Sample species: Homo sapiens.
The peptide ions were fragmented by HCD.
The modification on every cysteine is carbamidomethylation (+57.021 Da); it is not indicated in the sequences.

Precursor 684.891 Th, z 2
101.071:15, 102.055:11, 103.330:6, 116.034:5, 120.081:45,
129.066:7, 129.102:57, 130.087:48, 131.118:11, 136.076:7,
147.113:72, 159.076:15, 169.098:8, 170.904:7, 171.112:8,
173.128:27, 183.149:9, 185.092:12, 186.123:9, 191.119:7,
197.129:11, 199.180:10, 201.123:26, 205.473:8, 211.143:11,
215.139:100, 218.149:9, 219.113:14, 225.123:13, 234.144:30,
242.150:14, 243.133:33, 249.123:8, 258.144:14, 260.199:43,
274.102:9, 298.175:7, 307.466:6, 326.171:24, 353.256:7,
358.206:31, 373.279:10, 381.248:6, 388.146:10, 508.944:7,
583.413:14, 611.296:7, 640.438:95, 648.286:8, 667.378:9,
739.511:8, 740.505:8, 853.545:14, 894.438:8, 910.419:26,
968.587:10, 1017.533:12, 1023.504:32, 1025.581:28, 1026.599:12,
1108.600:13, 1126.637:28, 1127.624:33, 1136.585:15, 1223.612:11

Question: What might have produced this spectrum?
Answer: {"ELTGDNVGPLILK": "almost certain"}

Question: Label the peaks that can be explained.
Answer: 102.055 is a1 | 129.102 is y1-H2O | 130.087 is y1-NH3 | 147.113 is y1 | 159.076 is internal TG | 183.149 is internal PL-CO | 211.143 is internal PL | 215.139 is a2 | 225.123 is b2-H2O | 243.133 is b2 | 260.199 is y2 | 274.102 is internal TGD | 326.171 is b3-H2O | 373.279 is y3 | 381.248 is internal GPLI | 388.146 is internal TGDN | 583.413 is y5 | 640.438 is y6 | 739.511 is y7 | 853.545 is y8 | 968.587 is y9 | 1025.581 is y10 | 1126.637 is y11

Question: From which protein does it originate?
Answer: CDGSH iron-sulfur domain-containing protein 2 (CISD2, Q8N5K1), residues 119 to 131.

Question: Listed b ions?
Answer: b2.

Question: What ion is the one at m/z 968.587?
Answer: Assignment for m/z 968.587: y9, i.e. the last 9 residues (DNVGPLILK), charge 1+.